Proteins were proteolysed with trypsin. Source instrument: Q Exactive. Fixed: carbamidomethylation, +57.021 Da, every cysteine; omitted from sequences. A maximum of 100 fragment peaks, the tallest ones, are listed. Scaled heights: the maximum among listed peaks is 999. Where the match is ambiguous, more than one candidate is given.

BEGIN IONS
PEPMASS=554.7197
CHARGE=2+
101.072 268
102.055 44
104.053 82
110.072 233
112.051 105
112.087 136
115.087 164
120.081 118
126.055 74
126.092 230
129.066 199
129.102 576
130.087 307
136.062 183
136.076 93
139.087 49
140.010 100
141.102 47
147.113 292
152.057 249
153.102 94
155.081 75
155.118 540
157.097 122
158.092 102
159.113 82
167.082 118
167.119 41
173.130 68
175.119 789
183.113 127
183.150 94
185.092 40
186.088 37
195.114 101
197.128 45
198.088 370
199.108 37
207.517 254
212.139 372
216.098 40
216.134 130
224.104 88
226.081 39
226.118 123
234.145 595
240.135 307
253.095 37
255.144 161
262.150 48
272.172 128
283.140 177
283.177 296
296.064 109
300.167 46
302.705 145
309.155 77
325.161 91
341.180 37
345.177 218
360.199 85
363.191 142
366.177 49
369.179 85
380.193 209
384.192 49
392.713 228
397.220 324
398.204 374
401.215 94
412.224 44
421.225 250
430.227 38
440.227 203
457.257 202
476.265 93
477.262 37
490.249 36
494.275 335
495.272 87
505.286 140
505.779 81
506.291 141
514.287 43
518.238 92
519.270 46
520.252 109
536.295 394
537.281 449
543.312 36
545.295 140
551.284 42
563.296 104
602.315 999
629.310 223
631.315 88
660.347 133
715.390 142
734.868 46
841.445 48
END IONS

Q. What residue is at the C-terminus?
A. Lysine, written K.

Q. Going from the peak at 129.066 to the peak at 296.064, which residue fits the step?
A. The gap is 166.998, which matches serine (S) with phosphorylation, residue mass 166.998.

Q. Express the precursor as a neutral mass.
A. 1107.425 Da, found by subtracting 1.00728 from the m/z and multiplying the difference by 2.

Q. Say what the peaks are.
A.
  147.11 y_1 +K
  234.15 y_2 +S
  363.19 y_3 +E
  129.07 b_2 +AG
  296.06 b_3 +S[Phospho]
  129.10 y_1-H2O
  130.09 y_1-NH3
  216.13 y_2-H2O
  345.18 y_3-H2O
  545.30 y_5-H3PO4
  602.32 y_6-H3PO4
  198.09 b_3-H3PO4
  101.07 a_2
  102.06 E immonium

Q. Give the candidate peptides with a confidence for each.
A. AGS[Phospho]LGS[Phospho]IESK (99%)

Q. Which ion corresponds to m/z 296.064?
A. It is b_3 at m/z 296.064: the first 3 residues (AGS), charge 1+.

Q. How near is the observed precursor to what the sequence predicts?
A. Computed m/z 554.7198, giving -0.2 ppm error.